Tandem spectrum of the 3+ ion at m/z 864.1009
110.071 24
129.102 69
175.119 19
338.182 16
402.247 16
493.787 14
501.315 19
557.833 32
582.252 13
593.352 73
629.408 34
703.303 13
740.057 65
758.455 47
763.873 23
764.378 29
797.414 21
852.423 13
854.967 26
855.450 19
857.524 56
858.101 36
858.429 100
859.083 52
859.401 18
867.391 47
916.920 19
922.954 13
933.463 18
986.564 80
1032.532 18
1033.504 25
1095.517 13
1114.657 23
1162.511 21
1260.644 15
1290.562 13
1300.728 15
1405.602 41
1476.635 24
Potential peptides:
  AEGDLRENGGYQDAKEVEKVLNR: very strong, 99%
Mods: none | Calculated mass: 2589.2783 Da | Precursor mass error: +1.0 ppm | Intensity explained: 60% | Protein match: GreA/GreB family elongation factor (Amuc_0531, B2UNZ9) | Organism: Akkermansia muciniphila | Neutral mass: 2589.281 Da | Order taken from the database: A1-Y11, L21-N22
Peak labels: 175.119 -> y1, 402.247 -> y3, 493.787 -> y8²⁺, 501.315 -> y4, 557.833 -> y9²⁺, 593.352 -> y10²⁺, 629.408 -> y5, 703.303 -> b13²⁺, 758.455 -> y6, 857.524 -> y7, 858.101 -> precursor-H2O³⁺, 858.429 -> precursor-NH3³⁺, 867.391 -> b16²⁺, 916.920 -> b17²⁺, 986.564 -> y8, 1114.657 -> y9, 1162.511 -> b11, 1290.562 -> b12, 1300.728 -> y11, 1405.602 -> b13, 1476.635 -> b14

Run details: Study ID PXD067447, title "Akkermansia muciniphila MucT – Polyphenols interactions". Sample organism: Akkermansia muciniphila ATCC BAA-835. The study examines how the gut bacterium Akkermansia muciniphila MucT adapts at the proteome level to dietary proanthocyanidins, with attention to iron acquisition and xenosiderophore uptake. Cultures were grown in basal medium with cranberry PACs, grape skin PACs, urolithin A or a vehicle control, in triplicate, and harvested after 12 and 21 hours. Recorded for this sample: strain: MucT (ATCC BAA-835); material: cells; medium: basal medium; treatment: vehicle control; time: 21 h. Digested with trypsin. Peptides were fragmented with HCD and the spectra were recorded on Orbitrap Exploris 480.